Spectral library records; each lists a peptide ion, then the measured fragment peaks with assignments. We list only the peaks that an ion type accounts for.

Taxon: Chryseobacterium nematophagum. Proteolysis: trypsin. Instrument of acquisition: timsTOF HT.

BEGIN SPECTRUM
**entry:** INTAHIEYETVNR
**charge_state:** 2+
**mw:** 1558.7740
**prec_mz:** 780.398
m/z: 400.215 | RelativeIntensity: 1 | id: b4+
m/z: 509.286 | RelativeIntensity: 2 | id: a5+
m/z: 537.275 | RelativeIntensity: 4 | id: b5+
m/z: 580.783 | RelativeIntensity: 2 | id: y9++
m/z: 622.369 | RelativeIntensity: 1 | id: a6+
m/z: 650.363 | RelativeIntensity: 4 | id: b6+
m/z: 771.875 | RelativeIntensity: 1 | id: precursor-NH3++
m/z: 910.426 | RelativeIntensity: 6 | id: y7+
m/z: 1023.516 | RelativeIntensity: 2 | id: y8+
m/z: 1160.568 | RelativeIntensity: 6 | id: y9+
m/z: 1231.608 | RelativeIntensity: 2 | id: y10+
m/z: 1332.654 | RelativeIntensity: 5 | id: y11+
m/z: 1428.677 | RelativeIntensity: 1 | id: y12-H2O+
m/z: 1446.698 | RelativeIntensity: 6 | id: y12+
m/z: 1559.785 | RelativeIntensity: 100 | id: precursor+
END SPECTRUM
Confidence: firm

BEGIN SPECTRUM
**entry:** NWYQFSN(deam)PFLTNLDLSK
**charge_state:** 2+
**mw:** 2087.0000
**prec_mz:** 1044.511
m/z: 273.138 | RelativeIntensity: 5 | id: a2+
m/z: 284.106 | RelativeIntensity: 4 | id: b2-NH3+
m/z: 301.129 | RelativeIntensity: 8 | id: b2+
m/z: 347.230 | RelativeIntensity: 6 | id: y3+
m/z: 462.257 | RelativeIntensity: 9 | id: y4+
m/z: 464.193 | RelativeIntensity: 32 | id: b3+
m/z: 478.194 | RelativeIntensity: 4 | id: int(QFSN(deam))
m/z: 478.208 | RelativeIntensity: 4 | id: int(WYQ)
m/z: 575.338 | RelativeIntensity: 7 | id: y5+
m/z: 592.256 | RelativeIntensity: 18 | id: b4+
m/z: 689.384 | RelativeIntensity: 30 | id: y6+
m/z: 722.300 | RelativeIntensity: 6 | id: b5-NH3+
m/z: 739.316 | RelativeIntensity: 24 | id: b5+
m/z: 790.435 | RelativeIntensity: 25 | id: y7+
m/z: 808.339 | RelativeIntensity: 10 | id: b6-H2O+
m/z: 826.346 | RelativeIntensity: 10 | id: b6+
m/z: 941.382 | RelativeIntensity: 16 | id: b7+
m/z: 1147.638 | RelativeIntensity: 43 | id: y10+
m/z: 1262.655 | RelativeIntensity: 18 | id: y11+
m/z: 1281.563 | RelativeIntensity: 4 | id: b10-NH3+
m/z: 1349.688 | RelativeIntensity: 17 | id: y12+
m/z: 1496.759 | RelativeIntensity: 10 | id: y13+
m/z: 1787.882 | RelativeIntensity: 35 | id: y15+
m/z: 2088.009 | RelativeIntensity: 100 | id: precursor+
END SPECTRUM
Confidence: firm